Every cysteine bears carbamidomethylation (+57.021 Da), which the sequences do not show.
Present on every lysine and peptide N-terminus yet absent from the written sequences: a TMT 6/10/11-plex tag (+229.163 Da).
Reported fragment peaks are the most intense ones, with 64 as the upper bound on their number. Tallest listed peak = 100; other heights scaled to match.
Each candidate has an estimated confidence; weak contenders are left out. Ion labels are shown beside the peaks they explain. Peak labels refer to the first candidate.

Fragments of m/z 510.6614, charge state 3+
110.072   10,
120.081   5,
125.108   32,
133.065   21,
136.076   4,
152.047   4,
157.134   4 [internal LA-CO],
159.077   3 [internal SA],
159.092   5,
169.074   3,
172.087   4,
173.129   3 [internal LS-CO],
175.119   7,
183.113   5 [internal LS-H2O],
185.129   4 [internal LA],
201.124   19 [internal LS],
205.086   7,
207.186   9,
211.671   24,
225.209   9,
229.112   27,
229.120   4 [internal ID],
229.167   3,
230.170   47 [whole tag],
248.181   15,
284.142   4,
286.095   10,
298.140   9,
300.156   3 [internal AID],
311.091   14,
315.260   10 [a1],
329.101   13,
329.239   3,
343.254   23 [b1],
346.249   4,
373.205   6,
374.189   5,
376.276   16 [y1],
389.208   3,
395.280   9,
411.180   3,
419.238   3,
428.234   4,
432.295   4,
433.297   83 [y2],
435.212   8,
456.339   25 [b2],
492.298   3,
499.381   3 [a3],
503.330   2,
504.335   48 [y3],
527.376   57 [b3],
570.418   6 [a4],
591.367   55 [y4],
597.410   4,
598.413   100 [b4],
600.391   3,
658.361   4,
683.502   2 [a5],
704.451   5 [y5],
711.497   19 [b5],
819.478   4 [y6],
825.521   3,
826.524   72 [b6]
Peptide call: ILAAIDLSAGK
Probability correct: 99%
Formula: C64[13C]8H126N14[15N]2O19; Monoisotopic mass: 1528.9594 Da; Share of listed intensity explained: 67%; Bonds covered: 10 of 10; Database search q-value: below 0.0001; Precursor neutral mass: 1528.962 Da

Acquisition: Material from Synechococcus elongatus PCC 7942 = FACHB-805 was analysed. Experimental condition: strain: PCC 7942; method: TMT labelling, nanoLC-MS/MS Q Exactive HF-X, HCD DDA; mixed conditions: uninduced, 2 h induced, 4 h induced degron system (3 replicates each). Proteins were digested with trypsin.